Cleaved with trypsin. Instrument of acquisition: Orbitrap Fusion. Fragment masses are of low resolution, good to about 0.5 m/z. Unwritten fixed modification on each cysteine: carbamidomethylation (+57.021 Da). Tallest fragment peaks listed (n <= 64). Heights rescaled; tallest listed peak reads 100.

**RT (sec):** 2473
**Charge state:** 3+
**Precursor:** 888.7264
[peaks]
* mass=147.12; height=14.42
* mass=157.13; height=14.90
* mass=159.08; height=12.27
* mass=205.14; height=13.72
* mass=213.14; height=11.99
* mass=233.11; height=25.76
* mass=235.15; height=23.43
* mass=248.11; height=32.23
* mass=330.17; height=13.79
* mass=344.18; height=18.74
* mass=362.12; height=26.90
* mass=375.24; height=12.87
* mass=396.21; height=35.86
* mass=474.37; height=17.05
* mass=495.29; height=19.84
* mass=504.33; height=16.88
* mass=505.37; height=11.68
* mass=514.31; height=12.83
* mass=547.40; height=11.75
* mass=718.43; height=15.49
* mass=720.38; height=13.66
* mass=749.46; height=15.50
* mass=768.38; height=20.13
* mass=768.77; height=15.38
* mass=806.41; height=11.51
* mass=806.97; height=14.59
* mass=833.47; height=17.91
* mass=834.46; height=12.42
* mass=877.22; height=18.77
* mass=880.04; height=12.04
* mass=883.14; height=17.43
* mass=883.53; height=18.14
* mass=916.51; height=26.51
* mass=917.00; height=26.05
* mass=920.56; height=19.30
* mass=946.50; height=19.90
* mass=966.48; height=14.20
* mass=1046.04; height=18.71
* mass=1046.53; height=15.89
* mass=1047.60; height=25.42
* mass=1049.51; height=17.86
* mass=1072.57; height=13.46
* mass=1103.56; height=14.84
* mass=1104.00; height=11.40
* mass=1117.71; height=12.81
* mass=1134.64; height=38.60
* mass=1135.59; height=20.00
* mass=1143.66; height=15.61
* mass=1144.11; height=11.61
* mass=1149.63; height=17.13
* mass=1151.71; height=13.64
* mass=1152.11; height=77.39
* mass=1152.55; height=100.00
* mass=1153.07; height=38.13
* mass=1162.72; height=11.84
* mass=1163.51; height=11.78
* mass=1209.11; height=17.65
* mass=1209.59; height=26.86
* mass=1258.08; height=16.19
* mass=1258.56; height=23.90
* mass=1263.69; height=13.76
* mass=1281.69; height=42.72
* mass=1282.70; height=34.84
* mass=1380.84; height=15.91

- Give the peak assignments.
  [(147.12, "y1"), (248.11, "b2"), (344.18, "b3-H2O"), (362.12, "b3"), (375.24, "y3"), (474.37, "y4"), (720.38, "y6"), (833.47, "y7 or b7"), (883.14, "prec-H2O+++"), (916.51, "y16++ or b16++"), (920.56, "y8"), (1046.04, "y18++"), (1049.51, "y9"), (1103.56, "y19++"), (1152.11, "y20++"), (1162.72, "y10"), (1209.11, "y21++")]

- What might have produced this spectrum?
  CSNPDCVTNSTEHIESIMDVIDK (firm)

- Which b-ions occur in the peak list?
  b2 and b3.

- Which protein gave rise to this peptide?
  Aspartate carbamoyltransferase regulatory chain (pyrI, A9A2Q6), residues 109 to 131.

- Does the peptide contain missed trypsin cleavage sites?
  It has none.